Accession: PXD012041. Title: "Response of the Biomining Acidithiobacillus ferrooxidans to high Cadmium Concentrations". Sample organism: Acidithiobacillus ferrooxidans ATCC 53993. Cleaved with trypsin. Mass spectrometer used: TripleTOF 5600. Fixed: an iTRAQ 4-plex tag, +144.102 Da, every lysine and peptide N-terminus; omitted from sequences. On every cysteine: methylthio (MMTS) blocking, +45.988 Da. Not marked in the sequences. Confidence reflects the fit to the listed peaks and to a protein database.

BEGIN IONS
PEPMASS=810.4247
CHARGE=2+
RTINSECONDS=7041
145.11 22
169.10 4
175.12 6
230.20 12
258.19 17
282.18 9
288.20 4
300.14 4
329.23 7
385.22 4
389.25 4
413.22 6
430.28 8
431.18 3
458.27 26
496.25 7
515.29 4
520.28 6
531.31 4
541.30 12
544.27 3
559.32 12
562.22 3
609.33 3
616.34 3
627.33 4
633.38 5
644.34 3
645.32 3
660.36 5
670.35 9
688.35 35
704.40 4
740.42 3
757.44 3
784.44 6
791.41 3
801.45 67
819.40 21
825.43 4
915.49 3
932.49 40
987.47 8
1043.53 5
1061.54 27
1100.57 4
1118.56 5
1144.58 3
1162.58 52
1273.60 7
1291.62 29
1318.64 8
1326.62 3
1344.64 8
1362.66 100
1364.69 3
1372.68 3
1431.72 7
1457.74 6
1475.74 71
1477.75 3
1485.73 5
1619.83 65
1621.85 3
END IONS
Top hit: IAETEMPALMTIR, probability 99%
Monoisotopic mass: 1618.8544 Da
Backbone bonds with an ion: 11 of 12
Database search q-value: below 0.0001
Source protein: Adenosylhomocysteinase (ahcY, A0A2W1K676)
Protein positions: 28-40
Taxon: Acidithiobacillus ferrooxidans
Residues the ladder does not order: I12-R13
Marked peaks: 230.20: a1, 258.19: b1, 288.20: y2, 300.14: internal MPA, 329.23: b2, 389.25: y3, 430.28: a3, 458.27: b3, 520.28: y4, 541.30: b4-H2O, 559.32: b4, 616.34: y5-NH3, 633.38: y5, 660.36: a5, 670.35: b5-H2O, 688.35: b5, 704.40: y6, 784.44: y7-NH3, 791.41: a6, 801.45: y7, 819.40: b6, 915.49: y8-NH3, 932.49: y8, 987.47: b8, 1043.53: y9-H2O, 1061.54: y9, 1100.57: b9, 1144.58: y10-H2O, 1162.58: y10, 1273.60: y11-H2O, 1291.62: y11, 1344.64: y12-H2O, 1362.66: y12